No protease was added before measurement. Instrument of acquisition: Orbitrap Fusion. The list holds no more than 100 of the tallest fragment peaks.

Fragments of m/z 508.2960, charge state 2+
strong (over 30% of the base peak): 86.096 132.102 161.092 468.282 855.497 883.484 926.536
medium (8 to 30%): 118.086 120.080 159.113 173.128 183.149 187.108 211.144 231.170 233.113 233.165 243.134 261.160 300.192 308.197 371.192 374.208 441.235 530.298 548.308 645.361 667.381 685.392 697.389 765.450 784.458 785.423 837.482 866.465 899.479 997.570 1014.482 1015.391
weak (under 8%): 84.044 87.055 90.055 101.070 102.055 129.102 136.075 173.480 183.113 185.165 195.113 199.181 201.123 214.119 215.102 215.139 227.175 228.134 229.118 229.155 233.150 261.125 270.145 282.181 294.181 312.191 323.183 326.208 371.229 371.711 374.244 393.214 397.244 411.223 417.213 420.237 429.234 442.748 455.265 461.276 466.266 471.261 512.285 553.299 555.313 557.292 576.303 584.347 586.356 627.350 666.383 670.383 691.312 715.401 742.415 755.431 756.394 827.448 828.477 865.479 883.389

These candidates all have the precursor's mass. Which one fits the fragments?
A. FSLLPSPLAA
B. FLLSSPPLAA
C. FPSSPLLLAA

B, namely FLLSSPPLAA. How many b and y ions match? 9 for A, 14 for B and 5 for C.

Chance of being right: 99%
Explained peaks:
immonium L/I: 86.096
y1: 90.055
immonium F: 120.080
y2: 161.092
int. LS-CO: 173.128
int. LS-H2O: 183.113
int. PL-CO: 183.149
int. PP: 195.113
int. LL-CO: 199.181
int. LS: 201.123
int. PL: 211.144
int. LL: 227.175
a2: 233.165
b2: 261.160
int. PLA: 282.181
int. PPL: 308.197
y4: 371.229
b3: 374.244
b4: 461.276
y5: 468.282
b5-H2O: 530.298
b5: 548.308
y6: 555.313
b6-H2O: 627.350
b6: 645.361
b7: 742.415
y8: 755.431
b8-H2O: 837.482
b8: 855.497
b9: 926.536